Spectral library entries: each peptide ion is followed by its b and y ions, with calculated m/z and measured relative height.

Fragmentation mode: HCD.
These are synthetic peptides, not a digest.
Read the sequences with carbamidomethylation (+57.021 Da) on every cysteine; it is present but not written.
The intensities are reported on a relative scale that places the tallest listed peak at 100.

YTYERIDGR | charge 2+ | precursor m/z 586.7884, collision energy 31
175.1190; 16 [y1+],
232.1404; 100 [y2+],
265.1183; 8 [b2+],
308.6799; 12 [y5++],
347.1674; 19 [y3+],
454.7329; 3 [y7++],
460.2514; 4 [y4+],
505.2567; 3 [y8++],
713.3253; 13 [b5+],
826.4094; 9 [b6+],
941.4363; 81 [b7+],
998.4578; 4 [b8+]

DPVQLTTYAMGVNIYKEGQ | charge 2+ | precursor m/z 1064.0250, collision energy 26
147.0764; 100 [y1+],
213.0870; 27 [b2+],
312.1554; 51 [b3+],
440.2140; 70 [b4+],
461.2354; 40 [y4+],
553.2980; 83 [b5+],
624.2988; 46 [y5+],
654.3457; 49 [b6+],
737.3828; 27 [y6+],
851.4258; 40 [y7+],
918.4567; 24 [b8+],
962.4797; 27 [b17++],
989.4938; 40 [b9+],
990.9904; 53 [b18++],
1006.5115; 60 [y18++],
1007.5156; 50 [y9+],
1138.5562; 33 [y10+],
1209.5933; 29 [y11+],
1372.6566; 22 [y12+],
1473.7042; 23 [y13+]

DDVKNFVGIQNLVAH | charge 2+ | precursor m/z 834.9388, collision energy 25
156.0768; 96 [y1+],
227.1139; 93 [y2+],
231.0612; 8 [b2+],
326.1823; 30 [y3+],
330.1296; 17 [b3+],
439.2664; 8 [y4+],
458.2245; 13 [b4+],
494.7585; 1 [b9++],
553.3093; 17 [y5+],
558.7878; 3 [b10++],
572.2675; 24 [b5+],
606.3302; 1 [y11++],
615.8093; 10 [b11++],
670.3777; 59 [y12++],
672.3513; 18 [b12++],
681.3679; 32 [y6+],
719.3359; 30 [b6+],
719.9119; 97 [y13++],
721.8856; 3 [b13++],
757.4041; 2 [b14++],
777.4254; 18 [y14++],
794.4519; 10 [y7+],
818.4043; 41 [b7+],
851.4734; 100 [y8+],
875.4258; 4 [b8+],
950.5418; 43 [y9+],
988.5098; 14 [b9+],
1097.6102; 26 [y10+],
1116.5684; 4 [b10+],
1211.6531; 48 [y11+],
1230.6113; 4 [b11+],
1339.7480; 5 [y12+],
1343.6954; 7 [b12+],
1442.7638; 16 [b13+],
1513.8009; 20 [b14+]

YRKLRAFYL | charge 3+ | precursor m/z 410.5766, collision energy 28
132.1019; 29 [y1+],
295.1652; 4 [y2+],
320.1717; 1 [b2+],
359.2296; 3 [b5++],
394.7481; 6 [b6++],
448.2667; 1 [b3+],
468.2823; 49 [b7++],
549.8140; 100 [b8++],
935.5574; 1 [b7+]

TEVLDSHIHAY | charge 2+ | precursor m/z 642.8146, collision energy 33
182.0812; 16 [y1+],
231.0975; 100 [b2+],
253.1183; 7 [y2+],
330.1660; 25 [b3+],
364.1797; 2 [y6++],
390.1772; 28 [y3+],
421.6932; 2 [y7++],
443.2500; 1 [b4+],
478.2352; 7 [y8++],
503.2613; 7 [y4+],
516.7591; 5 [b9++],
527.7695; 13 [y9++],
552.2776; 10 [b10++],
558.2770; 1 [b5+],
592.2908; 2 [y10++],
640.3202; 6 [y5+],
727.3522; 14 [y6+],
782.3679; 4 [b7+],
842.3792; 25 [y7+],
895.4520; 4 [b8+],
955.4632; 28 [y8+],
1032.5109; 2 [b9+],
1054.5316; 17 [y9+]

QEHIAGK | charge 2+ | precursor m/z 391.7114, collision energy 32
147.1128; 100 [y1+],
204.1343; 24 [y2+],
263.1608; 7 [y5++],
275.1714; 25 [y3+],
388.2554; 8 [y4+],
395.1674; 6 [b3+],
508.2514; 1 [b4+],
525.3143; 5 [y5+]

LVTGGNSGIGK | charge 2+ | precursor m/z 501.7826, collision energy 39
147.1128; 21 [y1+],
204.1343; 51 [y2+],
213.1598; 60 [b2+],
314.2074; 3 [b3+],
317.2183; 20 [y3+],
374.2398; 37 [y4+],
395.7063; 3 [y9++],
461.2718; 26 [y5+],
575.3148; 10 [y6+],
632.3362; 24 [y7+],
689.3577; 47 [y8+],
790.4053; 100 [y9+],
889.4738; 8 [y10+]

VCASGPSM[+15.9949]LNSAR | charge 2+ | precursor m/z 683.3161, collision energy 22
175.1190; 6 [y1+],
246.1561; 4 [y2+],
260.1064; 80 [b2+],
331.1435; 48 [b3+],
333.1881; 12 [y3+],
418.1755; 27 [b4+],
446.2213; 6 [y8++],
447.2310; 11 [y4+],
474.7320; 6 [y9++],
475.1969; 18 [b5+],
518.2480; 9 [y10++],
553.7666; 33 [y11++],
560.3151; 11 [y5+],
633.7819; 57 [y12++],
659.2817; 2 [b7+],
707.3505; 4 [y6+],
794.3825; 2 [y7+],
806.3171; 5 [b8+],
891.4353; 56 [y8+],
919.4012; 5 [b9+],
948.4567; 68 [y9+],
1033.4441; 6 [b10+],
1035.4888; 73 [y10+],
1106.5259; 100 [y11+],
1120.4762; 3 [b11+],
1191.5133; 2 [b12+],
1266.5565; 2 [y12+]

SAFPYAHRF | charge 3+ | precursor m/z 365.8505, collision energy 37
159.0764; 20 [b2+],
166.0863; 1 [y1+],
230.1268; 6 [y3++],
265.6453; 4 [y4++],
322.1874; 13 [y2+],
347.1770; 5 [y5++],
395.7034; 12 [y6++],
403.1976; 1 [b4+],
459.2463; 29 [y3+],
530.2834; 100 [y4+],
693.3467; 98 [y5+],
790.3995; 20 [y6+]